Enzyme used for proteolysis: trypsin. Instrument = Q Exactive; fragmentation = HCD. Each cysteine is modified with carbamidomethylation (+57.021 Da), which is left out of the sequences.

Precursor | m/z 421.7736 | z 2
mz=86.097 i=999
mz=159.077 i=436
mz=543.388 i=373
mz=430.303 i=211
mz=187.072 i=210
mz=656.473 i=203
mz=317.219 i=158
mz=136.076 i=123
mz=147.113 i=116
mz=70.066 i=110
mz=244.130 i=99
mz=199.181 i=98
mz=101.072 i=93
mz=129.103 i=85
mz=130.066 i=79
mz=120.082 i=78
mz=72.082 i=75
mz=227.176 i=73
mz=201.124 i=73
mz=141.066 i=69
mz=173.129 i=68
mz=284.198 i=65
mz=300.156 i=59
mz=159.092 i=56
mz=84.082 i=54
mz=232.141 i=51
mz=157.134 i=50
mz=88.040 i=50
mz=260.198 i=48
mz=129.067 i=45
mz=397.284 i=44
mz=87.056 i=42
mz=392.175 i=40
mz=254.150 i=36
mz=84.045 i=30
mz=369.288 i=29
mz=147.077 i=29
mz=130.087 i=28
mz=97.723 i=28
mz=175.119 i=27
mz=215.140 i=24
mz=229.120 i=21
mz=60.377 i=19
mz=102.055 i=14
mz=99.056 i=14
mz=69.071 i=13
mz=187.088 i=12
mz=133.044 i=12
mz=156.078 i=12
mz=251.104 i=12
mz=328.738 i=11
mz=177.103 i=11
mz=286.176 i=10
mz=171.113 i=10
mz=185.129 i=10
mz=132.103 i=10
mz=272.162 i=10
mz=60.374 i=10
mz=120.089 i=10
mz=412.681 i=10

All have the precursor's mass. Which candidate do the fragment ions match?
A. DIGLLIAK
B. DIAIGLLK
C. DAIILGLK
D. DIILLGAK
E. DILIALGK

Best fit: C

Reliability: 0.99
Interpreted peaks: 84.082 (Imm-K-NH3) | 86.097 (Imm-L/I) | 88.040 (a1) | 129.103 (y1-H2O) | 130.087 (y1-NH3) | 147.113 (y1) | 157.134 (internal AI-CO) | 159.077 (a2) | 171.113 (internal LG) | 185.129 (internal AI) | 187.072 (b2) | 199.181 (internal II-CO) | 227.176 (internal II) | 260.198 (y2) | 272.162 (a3) | 284.198 (internal ILG) | 300.156 (b3) | 317.219 (y3) | 328.738 (y6++) | 397.284 (internal IILG) | 430.303 (y4) | 543.388 (y5) | 656.473 (y6)